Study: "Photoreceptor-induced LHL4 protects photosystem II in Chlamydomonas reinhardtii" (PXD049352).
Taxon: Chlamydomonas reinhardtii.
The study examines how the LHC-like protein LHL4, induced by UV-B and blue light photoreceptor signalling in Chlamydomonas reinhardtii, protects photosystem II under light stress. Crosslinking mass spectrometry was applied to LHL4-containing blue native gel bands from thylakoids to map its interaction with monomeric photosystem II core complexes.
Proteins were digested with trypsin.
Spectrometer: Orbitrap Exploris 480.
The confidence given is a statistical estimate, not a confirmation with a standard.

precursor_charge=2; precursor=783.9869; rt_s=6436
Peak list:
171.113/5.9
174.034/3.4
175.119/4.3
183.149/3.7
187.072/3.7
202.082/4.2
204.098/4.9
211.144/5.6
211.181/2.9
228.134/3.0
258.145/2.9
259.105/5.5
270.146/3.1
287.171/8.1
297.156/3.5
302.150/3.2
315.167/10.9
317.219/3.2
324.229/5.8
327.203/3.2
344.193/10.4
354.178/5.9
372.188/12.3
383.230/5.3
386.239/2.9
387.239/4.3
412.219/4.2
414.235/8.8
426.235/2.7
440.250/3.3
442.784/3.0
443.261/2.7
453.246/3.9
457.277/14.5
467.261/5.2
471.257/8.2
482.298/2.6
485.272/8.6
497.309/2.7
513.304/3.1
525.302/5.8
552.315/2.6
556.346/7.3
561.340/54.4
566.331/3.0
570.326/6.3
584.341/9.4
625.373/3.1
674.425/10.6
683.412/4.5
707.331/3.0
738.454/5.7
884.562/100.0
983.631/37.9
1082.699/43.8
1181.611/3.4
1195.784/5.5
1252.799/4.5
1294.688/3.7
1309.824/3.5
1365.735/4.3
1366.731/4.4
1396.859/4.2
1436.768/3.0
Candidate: GISGGIVVPLLPFGIK (99%)
PTMs: none | Error: +3.0 ppm | Bond coverage: 10 of 15 | Species: Chlamydomonas reinhardtii | Residues whose order the peaks leave open: G1-I2, P9-L10, P12-F13, G14-K16
Peak assignments:
* 171.11 = b2
* 183.15 = int PL-28
* 202.08 = int SGG
* 211.14 = int PL
* 228.13 = int GGI
* 258.15 = b3
* 287.17 = a4
* 297.16 = b4-18
* 302.15 = int PFG
* 315.17 = b4
* 317.22 = y3
* 324.23 = int PLL
* 327.20 = int GGIV
* 344.19 = a5
* 354.18 = b5-18
* 372.19 = b5
* 442.78 = y8^2+
* 457.28 = a6
* 467.26 = b6-18
* 485.27 = b6
* 556.35 = a7
* 561.34 = y5
* 566.33 = b7-18
* 584.34 = b7
* 625.37 = int PLLPFG
* 674.43 = y6
* 683.41 = b8
* 884.56 = y8
* 983.63 = y9
* 1082.70 = y10
* 1195.78 = y11
* 1252.80 = y12
* 1309.82 = y13
* 1396.86 = y14